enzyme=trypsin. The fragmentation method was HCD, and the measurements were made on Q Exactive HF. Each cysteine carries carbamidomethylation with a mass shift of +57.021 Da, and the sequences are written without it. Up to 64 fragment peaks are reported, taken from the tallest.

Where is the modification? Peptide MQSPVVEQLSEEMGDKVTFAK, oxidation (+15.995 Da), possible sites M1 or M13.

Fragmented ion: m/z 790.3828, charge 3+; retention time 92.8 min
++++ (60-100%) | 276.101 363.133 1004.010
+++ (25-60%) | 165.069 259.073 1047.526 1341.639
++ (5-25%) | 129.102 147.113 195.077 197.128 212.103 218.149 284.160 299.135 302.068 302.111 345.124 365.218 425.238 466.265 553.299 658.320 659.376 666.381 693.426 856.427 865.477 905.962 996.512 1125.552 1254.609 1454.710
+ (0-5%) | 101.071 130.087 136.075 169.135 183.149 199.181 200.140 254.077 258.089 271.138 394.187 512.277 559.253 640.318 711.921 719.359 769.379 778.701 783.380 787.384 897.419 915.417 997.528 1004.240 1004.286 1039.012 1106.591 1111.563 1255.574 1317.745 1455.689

Take b2+ at 276.101, b3+ at 363.133 and y18++ at 1004.010: this evidence fits M1 and not M13. The modification sits at M1, so the peptide is M(ox)QSPVVEQLSEEMGDKVTFAK.

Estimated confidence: firm, 99%
Marked peaks:
147.113,y1+
218.149,y2+
365.218,y3+
466.265,y4+
693.426,y6+
865.477,y8+
996.512,y9+
1125.552,y10+
1254.609,y11+
1341.639,y12+
1454.710,y13+
856.427,y15++
905.962,y16++
1004.010,y18++
1047.526,y19++
1111.563,y20++
276.101,b2+
363.133,b3+
559.253,b5+
658.320,b6+
915.417,b8+
129.102,y1-H2O+
130.087,y1-NH3+
200.140,y2-H2O+
719.359,y13-NH3++
783.380,y14-NH3++
1039.012,y19-NH3++
212.103,b2-CH4SO+
258.089,b2-H2O+
259.073,b2-NH3+
299.135,b3-CH4SO+
345.124,b3-H2O+
640.318,b6-H2O+
897.419,b8-H2O+
169.135,int. PV-CO
197.128,int. PV
284.160,int. SPV
425.238,int. PVVE
553.299,int. PVVEQ
666.381,int. PVVEQL
101.071,immonium Q